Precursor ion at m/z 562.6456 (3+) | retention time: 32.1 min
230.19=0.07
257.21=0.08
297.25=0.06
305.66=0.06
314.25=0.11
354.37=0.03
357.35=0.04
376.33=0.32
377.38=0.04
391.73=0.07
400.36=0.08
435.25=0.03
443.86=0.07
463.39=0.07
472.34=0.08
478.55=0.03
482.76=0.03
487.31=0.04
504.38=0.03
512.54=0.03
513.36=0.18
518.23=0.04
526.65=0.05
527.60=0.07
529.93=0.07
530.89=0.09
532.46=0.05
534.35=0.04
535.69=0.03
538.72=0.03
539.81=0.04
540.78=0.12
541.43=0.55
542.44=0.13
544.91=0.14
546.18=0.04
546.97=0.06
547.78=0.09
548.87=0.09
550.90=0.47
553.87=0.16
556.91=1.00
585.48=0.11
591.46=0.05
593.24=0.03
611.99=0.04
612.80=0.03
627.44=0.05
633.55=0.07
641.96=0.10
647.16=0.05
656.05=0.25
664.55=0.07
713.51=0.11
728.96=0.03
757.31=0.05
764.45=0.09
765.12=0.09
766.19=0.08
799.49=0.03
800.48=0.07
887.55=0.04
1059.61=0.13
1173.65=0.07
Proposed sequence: [TMT6plex]-ELLQSSGDNHK[TMT6plex] [almost certain]
Modifications: a TMT 6/10/11-plex tag on the N-terminus and a TMT 6/10/11-plex tag on K11
Mass error: -0.0 ppm
Intensity explained: 52%
Bond coverage: 9 of 10
Protein: Protein mono-ADP-ribosyltransferase PARP16 (PARP16, Q8N5Y8)
Position in protein: 70-80
Assigned peaks: 376.33 (y1+) | 513.36 (y2+) | 257.21 (y2++) | 627.44 (y3+) | 314.25 (y3++) | 799.49 (y5+) | 400.36 (y5++) | 443.86 (y6++) | 487.31 (y7++) | 550.90 (y8++) | 664.55 (y10++) | 472.34 (b2+) | 585.48 (b3+) | 713.51 (b4+) | 800.48 (b5+) | 887.55 (b6+) | 1059.61 (b8+) | 1173.65 (b9+) | 656.05 (b10++) | 556.91 (p-H2O+++) | 377.38 (y1+ iso1)

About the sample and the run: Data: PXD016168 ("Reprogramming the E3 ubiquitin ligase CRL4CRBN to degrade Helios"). The sample comes from Homo sapiens. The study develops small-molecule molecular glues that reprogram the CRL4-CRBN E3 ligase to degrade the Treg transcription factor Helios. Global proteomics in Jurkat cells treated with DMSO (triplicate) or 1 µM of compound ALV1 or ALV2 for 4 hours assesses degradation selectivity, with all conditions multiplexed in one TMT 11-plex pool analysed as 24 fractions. Sample conditions: run type: fraction series; strain: Jurkat; material: cells; health: T-cell acute lymphoblastic leukemia cell line; time: 4 hours; tmt channels: vehicle (DMSO) x3, ALV1 1 µM, ALV2 1 µM; fraction: 14. Digestion was done with trypsin. Spectra were recorded on Orbitrap Fusion Lumos using CID fragmentation. Fragments were measured at unit resolution, so match them within 0.5 m/z.